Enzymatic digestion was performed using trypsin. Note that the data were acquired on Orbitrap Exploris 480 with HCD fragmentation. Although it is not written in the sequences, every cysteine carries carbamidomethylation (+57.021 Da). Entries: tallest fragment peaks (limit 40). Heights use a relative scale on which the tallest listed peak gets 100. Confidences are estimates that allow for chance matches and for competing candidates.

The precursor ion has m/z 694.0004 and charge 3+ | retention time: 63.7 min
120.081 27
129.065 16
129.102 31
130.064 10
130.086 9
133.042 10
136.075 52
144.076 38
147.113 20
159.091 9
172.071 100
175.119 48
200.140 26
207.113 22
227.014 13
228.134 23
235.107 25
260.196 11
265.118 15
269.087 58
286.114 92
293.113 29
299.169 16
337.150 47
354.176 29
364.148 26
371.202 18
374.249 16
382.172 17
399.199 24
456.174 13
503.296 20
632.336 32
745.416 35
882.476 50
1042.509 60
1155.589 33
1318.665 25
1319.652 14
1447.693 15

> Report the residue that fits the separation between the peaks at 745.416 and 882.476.
Gap 137.060: histidine (H), residue mass 137.059.

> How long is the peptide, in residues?
The peptide is 16 residues long.

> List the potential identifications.
[Carbamyl]-QNIAYEYLCHLEEAKR
Assignment confidence: 90%

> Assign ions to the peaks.
172.071 (b1), 286.114 (b2), 1042.509 (y8), 269.087 (b2-NH3), 136.075 (imm(Y)), 882.476 (y7), 175.119 (y1), 144.076 (a1), 745.416 (y6), 1155.589 (y9), 632.336 (y5), 293.113 (int. YE), 200.140 (int. AK), 364.148 (int. AYE), 235.107 (int. AY), 1318.665 (y10), 399.199 (b3), 228.134 (int. NI), 207.113 (int. AY-CO), 503.296 (y4), 371.202 (a3), 382.172 (b3-NH3), 299.169 (int. NIA), 374.249 (y3), 1447.693 (y11), 265.118 (int. YE-CO), 456.174 (int. YEY), 133.042 (imm(C(cam)))